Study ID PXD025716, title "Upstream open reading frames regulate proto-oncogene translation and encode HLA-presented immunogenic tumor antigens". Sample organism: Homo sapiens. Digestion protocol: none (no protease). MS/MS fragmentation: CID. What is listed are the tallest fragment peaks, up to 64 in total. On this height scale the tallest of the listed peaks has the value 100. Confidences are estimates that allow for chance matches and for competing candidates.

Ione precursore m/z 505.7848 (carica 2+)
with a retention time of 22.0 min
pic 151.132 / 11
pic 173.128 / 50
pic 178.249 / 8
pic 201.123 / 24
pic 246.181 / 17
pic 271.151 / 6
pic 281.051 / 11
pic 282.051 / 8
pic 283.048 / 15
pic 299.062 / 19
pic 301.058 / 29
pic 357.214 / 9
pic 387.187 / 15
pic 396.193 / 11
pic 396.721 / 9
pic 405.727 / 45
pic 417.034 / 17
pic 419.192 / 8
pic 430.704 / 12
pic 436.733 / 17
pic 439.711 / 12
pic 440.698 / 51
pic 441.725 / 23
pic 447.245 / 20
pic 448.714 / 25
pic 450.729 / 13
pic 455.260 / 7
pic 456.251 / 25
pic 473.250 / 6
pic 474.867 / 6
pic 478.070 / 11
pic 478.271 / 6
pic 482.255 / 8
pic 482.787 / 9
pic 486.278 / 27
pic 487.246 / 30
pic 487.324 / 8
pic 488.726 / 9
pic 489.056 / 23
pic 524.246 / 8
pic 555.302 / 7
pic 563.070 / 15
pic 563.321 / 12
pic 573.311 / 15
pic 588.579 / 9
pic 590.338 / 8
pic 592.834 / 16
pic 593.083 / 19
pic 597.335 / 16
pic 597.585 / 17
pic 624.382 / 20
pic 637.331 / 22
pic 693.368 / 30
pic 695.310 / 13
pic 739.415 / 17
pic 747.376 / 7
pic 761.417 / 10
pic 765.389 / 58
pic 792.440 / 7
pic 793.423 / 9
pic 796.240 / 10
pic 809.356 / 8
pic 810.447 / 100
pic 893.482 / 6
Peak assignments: {"y2 +KV": 246.181, "y4 +IQ": 487.324, "y5 +H": 624.382, "y6 +D": 739.415, "y7 +A": 810.447, "y7(2+)": 405.727, "y8(2+) +V": 455.260, "b2 +TV": 201.123, "b4 +AD": 387.187, "b5 +H": 524.246, "b6 +I": 637.331, "b7 +Q": 765.389, "b8 +K": 893.482, "b8(2+)": 447.245, "y3-17": 357.214, "y7-18": 792.440, "y7-17": 793.423, "y7-18(2+)": 396.721, "b7-18": 747.376, "a2": 173.128}
First choice: TVADHIQKV
Estimated confidence: confident
Alternative assignments: none in contention
Error: -0.6 ppm
Bonds covered: 8 of 8
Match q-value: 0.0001
Taxon: Homo sapiens
Measured neutral mass: 1009.555 Da
Residues the ladder does not order: none